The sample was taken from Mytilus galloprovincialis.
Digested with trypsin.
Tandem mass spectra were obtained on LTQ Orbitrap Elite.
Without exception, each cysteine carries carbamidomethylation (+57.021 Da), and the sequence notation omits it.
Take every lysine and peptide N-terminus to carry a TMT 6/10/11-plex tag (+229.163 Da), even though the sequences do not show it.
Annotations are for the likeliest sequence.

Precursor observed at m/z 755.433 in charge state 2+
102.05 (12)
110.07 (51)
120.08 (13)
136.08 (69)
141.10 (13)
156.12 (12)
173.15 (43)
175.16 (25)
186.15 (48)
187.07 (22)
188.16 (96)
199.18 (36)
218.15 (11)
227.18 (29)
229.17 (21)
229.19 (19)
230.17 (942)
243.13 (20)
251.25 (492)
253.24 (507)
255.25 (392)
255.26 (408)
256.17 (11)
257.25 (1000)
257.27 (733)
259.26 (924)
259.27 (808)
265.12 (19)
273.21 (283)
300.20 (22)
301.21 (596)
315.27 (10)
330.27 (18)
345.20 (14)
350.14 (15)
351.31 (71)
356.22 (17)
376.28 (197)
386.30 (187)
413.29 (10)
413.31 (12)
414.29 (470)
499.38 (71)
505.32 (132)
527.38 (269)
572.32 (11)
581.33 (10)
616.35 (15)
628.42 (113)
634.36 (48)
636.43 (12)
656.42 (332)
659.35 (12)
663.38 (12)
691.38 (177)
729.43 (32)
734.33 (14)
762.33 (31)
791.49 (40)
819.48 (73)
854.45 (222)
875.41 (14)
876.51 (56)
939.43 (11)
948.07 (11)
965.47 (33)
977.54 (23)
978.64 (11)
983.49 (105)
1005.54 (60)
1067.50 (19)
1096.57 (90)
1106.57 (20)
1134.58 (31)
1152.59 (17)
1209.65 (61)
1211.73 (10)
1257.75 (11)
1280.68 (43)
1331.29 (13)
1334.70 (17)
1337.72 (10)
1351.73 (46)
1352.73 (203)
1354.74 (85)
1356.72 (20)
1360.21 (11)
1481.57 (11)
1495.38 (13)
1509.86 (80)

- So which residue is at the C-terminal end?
  K (lysine).

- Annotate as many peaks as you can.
  y(1) +K 376.28
y(2) +E 505.32
y(3) +E 634.36
y(4) +G 691.38
y(5) +Y 854.45
y(6) +E 983.49
y(7) +L 1096.57
y(8) +L 1209.65
b(1) +A 301.21
b(2) +L 414.29
b(3) +L 527.38
b(4) +E 656.42
b(5) +Y 819.48
b(6) +G 876.51
b(7) +E 1005.54
y(3)-H2O 616.35
y(6)-H2O 965.47
a(1) 273.21
a(2) 386.30
a(3) 499.38
a(4) 628.42
a(5) 791.49
a(7) 977.54
p 1509.86
internal EYG 350.14
internal LLE 356.22
immonium E 102.05
immonium Y 136.08
intact tag 230.17

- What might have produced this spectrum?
  ALLEYGEEK
P(correct): 99%